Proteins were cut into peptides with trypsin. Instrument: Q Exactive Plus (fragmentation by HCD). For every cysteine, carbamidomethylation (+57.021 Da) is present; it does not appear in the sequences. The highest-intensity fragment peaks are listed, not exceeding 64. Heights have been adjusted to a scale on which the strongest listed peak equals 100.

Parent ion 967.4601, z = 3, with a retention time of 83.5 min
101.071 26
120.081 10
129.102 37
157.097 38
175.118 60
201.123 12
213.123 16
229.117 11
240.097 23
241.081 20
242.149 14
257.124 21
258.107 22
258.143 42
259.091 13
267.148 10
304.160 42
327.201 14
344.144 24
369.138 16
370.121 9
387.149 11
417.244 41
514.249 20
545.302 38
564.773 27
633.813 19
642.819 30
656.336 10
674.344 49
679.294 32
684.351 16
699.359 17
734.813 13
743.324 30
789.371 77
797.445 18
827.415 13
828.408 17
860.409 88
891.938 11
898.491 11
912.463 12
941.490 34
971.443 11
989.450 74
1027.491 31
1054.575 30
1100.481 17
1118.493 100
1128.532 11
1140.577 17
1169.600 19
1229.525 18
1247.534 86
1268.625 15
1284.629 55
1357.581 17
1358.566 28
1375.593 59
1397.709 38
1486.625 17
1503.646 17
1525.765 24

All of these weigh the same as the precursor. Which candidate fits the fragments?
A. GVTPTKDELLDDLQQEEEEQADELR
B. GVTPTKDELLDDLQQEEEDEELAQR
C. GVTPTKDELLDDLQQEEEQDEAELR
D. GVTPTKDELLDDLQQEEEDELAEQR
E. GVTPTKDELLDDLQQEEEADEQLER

E, i.e. GVTPTKDELLDDLQQEEEADEQLER.

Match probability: 99%
What each peak is: y9 (1118.493); y7 (860.409); y10 (1247.534); y6 (789.371); y8 (989.450); y1 (175.118); y11 (1375.593); b12 (1284.629); y5 (674.344); y2 (304.160); b3 (258.143); y3 (417.244); y4 (545.302); b2 (157.097); b13 (1397.709); a2 (129.102); b9 (941.490); y11-H2O++ (679.294); b12++ (642.819); y12-H2O++ (743.324); b10 (1054.575); y11-NH3 (1358.566); imm(Q) (101.071); b14 (1525.765); internal-LDD (344.144); internal-QE-H2O (240.097); internal-QE (258.107); internal-QQ (257.124); internal-EE-H2O (241.081); b11 (1169.600); b12-H2O++ (633.813); y10-H2O (1229.525); b7 (699.359); y9-H2O (1100.481); b8 (828.408); y11-H2O (1357.581); y12 (1503.646); y12-NH3 (1486.625); internal-PTKDEL (684.351); internal-QEE-H2O (369.138); internal-LQ (242.149); internal-PTK (327.201); internal-EE (259.091); b15++ (827.415); internal-VT (201.123); y8-H2O (971.443); internal-QEE (387.149); internal-LD (229.117); b16++ (891.938); y5-H2O (656.336)